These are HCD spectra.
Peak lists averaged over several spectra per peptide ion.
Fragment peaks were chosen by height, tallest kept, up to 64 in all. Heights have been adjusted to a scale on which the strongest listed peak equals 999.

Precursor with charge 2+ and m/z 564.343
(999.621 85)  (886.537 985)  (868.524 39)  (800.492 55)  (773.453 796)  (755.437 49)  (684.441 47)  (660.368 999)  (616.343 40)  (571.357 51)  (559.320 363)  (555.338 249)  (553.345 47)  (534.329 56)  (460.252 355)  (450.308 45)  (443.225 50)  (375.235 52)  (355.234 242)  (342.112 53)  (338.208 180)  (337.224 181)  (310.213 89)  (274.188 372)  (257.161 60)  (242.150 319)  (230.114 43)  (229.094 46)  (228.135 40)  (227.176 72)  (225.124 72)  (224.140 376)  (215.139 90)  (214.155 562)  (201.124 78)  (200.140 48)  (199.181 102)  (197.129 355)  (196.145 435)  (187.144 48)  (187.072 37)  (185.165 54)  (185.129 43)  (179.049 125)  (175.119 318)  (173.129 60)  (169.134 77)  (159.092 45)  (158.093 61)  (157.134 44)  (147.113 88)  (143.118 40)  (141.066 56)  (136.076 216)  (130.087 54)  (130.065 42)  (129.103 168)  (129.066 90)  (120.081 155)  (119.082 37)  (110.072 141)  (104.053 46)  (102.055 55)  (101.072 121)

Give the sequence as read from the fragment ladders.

The precursor appears at m/z 564.343 with charge 2+; its neutral mass is 1126.671 Da.

y ions in order from the C-terminus, measured from water plus a proton (19.018):
y1 175.119: +156.101 = R
y2 274.188: +99.069 = V
y? 460.252: +186.064 = a gap, perhaps W, or A + D, or E + G
y? 559.320: +99.068 = V
y? 660.368: +101.048 = T
y? 773.453: +113.085 = L/I
y? 886.537: +113.084 = L/I
y? 999.621: +113.084 = L/I
Subtracting the last y ion from MH+: 128.06 = Q

b-ion ladder, read starting at the N-terminus, from a single proton (1.007):
b2 242.150: +241.143 = a gap, perhaps L/I + Q
b3 355.234: +113.084 = L/I

So far the sequence reads QLLLTV[186.064]VR, with masses in place of the unread parts. Any L could be I.

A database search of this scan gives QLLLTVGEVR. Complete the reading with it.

186.064 Da is GE, whose residues add up to 186.064.
Its calculated mass is 1126.671 Da, and the precursor gives 1126.671.

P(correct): 99%
Explained peaks: 101.072 a1, 102.055 imm(E), 158.093 y1-NH3, 173.129 int. TV-CO, 175.119 y1, 187.072 int. GE, 187.144 int. LT-CO, 197.129 int. LT-H2O, 199.181 int. LL-CO, 201.124 int. TV, 214.155 a2, 215.139 int. LT, 224.140 b2-H2O, 225.124 b2-NH3, 227.176 int. LL, 242.150 b2, 257.161 y2-NH3, 274.188 y2, 337.224 b3-H2O, 338.208 b3-NH3, 355.234 b3, 443.225 y4-NH3, 450.308 b4-H2O, 460.252 y4, 555.338 p-H2O++, 559.320 y5, 660.368 y6, 755.437 y7-H2O, 773.453 y7, 868.524 y8-H2O, 886.537 y8, 999.621 y9